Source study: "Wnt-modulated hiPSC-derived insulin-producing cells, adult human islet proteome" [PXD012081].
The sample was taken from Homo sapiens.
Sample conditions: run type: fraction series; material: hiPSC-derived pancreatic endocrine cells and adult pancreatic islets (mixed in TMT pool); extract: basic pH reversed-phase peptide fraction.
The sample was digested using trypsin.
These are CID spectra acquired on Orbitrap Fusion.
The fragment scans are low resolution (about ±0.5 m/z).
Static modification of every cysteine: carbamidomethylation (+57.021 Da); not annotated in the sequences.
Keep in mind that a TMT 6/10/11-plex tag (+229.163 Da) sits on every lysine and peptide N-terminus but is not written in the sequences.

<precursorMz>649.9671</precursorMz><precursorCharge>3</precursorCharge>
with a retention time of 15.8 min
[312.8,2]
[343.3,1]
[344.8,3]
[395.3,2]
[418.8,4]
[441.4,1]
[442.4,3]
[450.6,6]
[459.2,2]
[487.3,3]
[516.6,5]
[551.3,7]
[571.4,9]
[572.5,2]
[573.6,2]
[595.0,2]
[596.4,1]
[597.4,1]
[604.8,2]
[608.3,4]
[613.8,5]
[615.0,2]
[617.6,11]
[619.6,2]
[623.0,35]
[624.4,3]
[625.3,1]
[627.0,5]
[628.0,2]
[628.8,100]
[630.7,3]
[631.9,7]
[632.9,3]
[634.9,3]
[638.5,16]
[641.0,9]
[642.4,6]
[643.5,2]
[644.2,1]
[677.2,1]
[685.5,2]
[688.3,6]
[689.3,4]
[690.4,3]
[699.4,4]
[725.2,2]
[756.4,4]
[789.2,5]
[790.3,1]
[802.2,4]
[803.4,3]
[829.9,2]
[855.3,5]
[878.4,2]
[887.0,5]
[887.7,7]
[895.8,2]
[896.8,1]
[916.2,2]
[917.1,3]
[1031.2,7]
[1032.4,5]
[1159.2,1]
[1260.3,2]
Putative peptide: LVEACNDQTHNM[Oxidation]DR
Confidence in the match: near certain
Mods: oxidation on M12; Monoisotopic mass: 1946.8777 Da; Mass error: +0.9 ppm; Intensity explained: 16%; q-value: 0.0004; Source protein: Myotubularin-related protein 9 (MTMR9, Q96QG7); Protein's organism: Homo sapiens; Precursor neutral mass: 1946.879 Da
Peak assignments:
442.4  b2
551.3  y4
571.4  b3
572.5  b3+i
624.4  b4-H2O
625.3  b4-H2O+i
642.4  b4
643.5  b4+i
688.3  y5
699.4  b10²⁺
756.4  b11²⁺
789.2  y6
790.3  y6+i
802.2  b5
829.9  b12²⁺